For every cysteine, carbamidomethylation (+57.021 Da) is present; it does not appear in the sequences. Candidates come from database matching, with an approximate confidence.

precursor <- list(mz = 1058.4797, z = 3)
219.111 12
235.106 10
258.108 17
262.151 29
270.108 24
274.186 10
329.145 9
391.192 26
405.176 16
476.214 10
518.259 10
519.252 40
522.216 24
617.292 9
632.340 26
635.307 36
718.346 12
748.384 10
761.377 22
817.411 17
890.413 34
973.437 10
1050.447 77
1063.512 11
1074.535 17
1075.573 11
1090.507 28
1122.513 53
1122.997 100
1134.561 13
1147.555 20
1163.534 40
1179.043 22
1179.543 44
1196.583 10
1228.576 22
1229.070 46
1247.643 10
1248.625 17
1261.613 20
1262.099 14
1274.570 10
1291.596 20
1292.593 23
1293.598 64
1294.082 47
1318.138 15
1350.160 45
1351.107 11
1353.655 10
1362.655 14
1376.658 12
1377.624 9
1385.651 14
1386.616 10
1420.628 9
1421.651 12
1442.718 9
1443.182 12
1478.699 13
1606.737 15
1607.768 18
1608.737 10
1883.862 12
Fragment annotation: 262.15 = y2, 391.19 = y3, 519.25 = y4, 632.34 = y5, 761.38 = y6, 890.41 = y7, 1050.45 = y8, 1163.53 = y9, 1291.60 = y10, 1420.63 = y11, 522.22 = b5, 635.31 = b6, 748.38 = b7, 1134.56 = b10, 1247.64 = b11, 1362.66 = b12, 1606.74 = b14, 1274.57 = y10-NH3, 270.11 = b3-H2O, 617.29 = b6-H2O, 405.18 = int FEQ, 518.26 = int FEQL, 1292.59 = y10 isotope
Best match: DTAYAIIKEELDEDFEQLCEEIQESR
Confidence: high, 99%
Modified residues: only the fixed ones | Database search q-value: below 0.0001

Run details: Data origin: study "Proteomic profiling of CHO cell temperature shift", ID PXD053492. Sample species: Cricetulus griseus. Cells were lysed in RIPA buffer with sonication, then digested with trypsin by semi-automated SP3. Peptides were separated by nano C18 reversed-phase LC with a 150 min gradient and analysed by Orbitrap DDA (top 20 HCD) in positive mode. Experimental condition: strain: CHO-K1 (monoclonal antibody producing); material: cells; medium: SFM-II; treatment: 37 °C (no shift). For digestion, trypsin was used. Setup: Orbitrap Eclipse, HCD.